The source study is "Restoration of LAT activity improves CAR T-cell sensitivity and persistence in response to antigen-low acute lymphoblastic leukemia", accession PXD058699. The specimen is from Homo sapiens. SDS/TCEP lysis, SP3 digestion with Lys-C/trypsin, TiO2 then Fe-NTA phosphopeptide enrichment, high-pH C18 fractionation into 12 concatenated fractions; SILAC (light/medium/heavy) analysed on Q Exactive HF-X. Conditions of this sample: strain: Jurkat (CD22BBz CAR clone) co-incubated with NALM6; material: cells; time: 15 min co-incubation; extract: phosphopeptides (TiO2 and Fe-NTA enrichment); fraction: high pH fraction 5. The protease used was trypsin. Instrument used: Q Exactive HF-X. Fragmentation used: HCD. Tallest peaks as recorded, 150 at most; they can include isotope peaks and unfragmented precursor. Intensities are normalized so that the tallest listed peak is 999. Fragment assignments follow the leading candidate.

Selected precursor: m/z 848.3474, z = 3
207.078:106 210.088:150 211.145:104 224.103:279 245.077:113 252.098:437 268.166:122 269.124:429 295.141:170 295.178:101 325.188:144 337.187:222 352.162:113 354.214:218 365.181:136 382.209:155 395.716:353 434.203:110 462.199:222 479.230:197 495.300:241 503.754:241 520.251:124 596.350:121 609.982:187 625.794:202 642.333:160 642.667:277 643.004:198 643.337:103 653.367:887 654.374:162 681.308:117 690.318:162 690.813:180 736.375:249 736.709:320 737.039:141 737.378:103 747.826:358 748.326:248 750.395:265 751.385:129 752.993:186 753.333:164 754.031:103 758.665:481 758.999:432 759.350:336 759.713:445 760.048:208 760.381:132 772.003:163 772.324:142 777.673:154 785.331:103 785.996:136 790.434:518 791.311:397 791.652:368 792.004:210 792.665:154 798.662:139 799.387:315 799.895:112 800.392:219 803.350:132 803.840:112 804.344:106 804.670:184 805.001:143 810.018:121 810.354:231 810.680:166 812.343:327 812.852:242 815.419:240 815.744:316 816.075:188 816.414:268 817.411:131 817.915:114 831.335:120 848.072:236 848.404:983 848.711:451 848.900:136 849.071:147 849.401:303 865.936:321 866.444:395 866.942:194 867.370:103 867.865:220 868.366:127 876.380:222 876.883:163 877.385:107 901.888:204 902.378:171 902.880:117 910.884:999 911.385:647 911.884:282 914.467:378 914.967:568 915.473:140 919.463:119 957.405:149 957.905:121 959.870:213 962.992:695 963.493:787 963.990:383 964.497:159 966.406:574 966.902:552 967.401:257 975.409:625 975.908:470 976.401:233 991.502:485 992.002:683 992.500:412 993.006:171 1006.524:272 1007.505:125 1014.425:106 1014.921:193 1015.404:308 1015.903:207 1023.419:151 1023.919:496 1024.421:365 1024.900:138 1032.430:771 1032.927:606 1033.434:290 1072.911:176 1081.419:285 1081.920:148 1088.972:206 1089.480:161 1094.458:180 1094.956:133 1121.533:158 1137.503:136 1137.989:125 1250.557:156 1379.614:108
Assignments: 910.884 (y16-98(2+)), 653.367 (y6), 1032.430 (y18-98(2+)), 911.385 (y16-98(2+) 13C), 975.409 (y17-98(2+)), 1032.927 (y18-98(2+) 13C), 790.434 (y7), 975.908 (y17-98(2+) 13C), 252.098 (b3-17), 269.124 (b3), 747.826 (y13(2+)), 395.716 (y7(2+)), 812.343 (y14(2+)), 1015.404 (y17-18(2+)), 1033.434 (y18-98(2+) 13C2), 1081.419 (y18(2+)), 911.884 (y16-98(2+) 13C2), 748.326 (y13(2+) 13C), 812.852 (y14(2+) 13C), 495.300 (y4), 503.754 (y9(2+)), 976.401 (y17-98(2+) 13C2), 876.380 (y15(2+)), 867.865 (y15-17(2+)), 354.214 (a4), 959.870 (y16(2+)), 1015.903 (y17-18(2+) 13C), 1088.972 (y19-98(2+)), 625.794 (y11(2+)), 479.230 (b5-17), 1072.911 (y18-17(2+)), 876.883 (y15(2+) 13C), 690.318 (y12(2+)), 654.374 (y6 13C), 1089.480 (y19-98(2+) 13C), 1121.533 (y10), 1250.557 (y11), 382.209 (b4), 1081.920 (y18(2+) 13C), 325.188 (int(PLN)), 1137.503 (y20-98(2+)), 365.181 (b4-17), 803.350 (y14-18(2+)), 868.366 (y15-17(2+) 13C), 268.166 (int(GPL)), 596.350 (y5), 919.463 (y8), 681.308 (y12-18(2+)), 245.077 (int(ED)), 803.840 (y14-17(2+)), 1379.614 (y12), 877.385 (y15(2+) 13C2), 804.344 (y14-17(2+) 13C), 211.145 (int(PL)), 867.370 (y15-18(2+)), 295.178 (y2)
Best match: NGPLNES[Phospho]QEDEEDSEHGTSLNR[Label:13C(6)]
Assignment confidence: almost certain
Mods: phosphorylation on S7 and a heavy SILAC label on R22; Molecular formula: C90[13C]6H150N31O48P; Bonds covered: 16 of 21; Protein: Serine/threonine-protein kinase TAO3 (TAOK3, Q9H2K8); Residues: 318-339; Taxon: Homo sapiens; Measured neutral mass: 2542.020 Da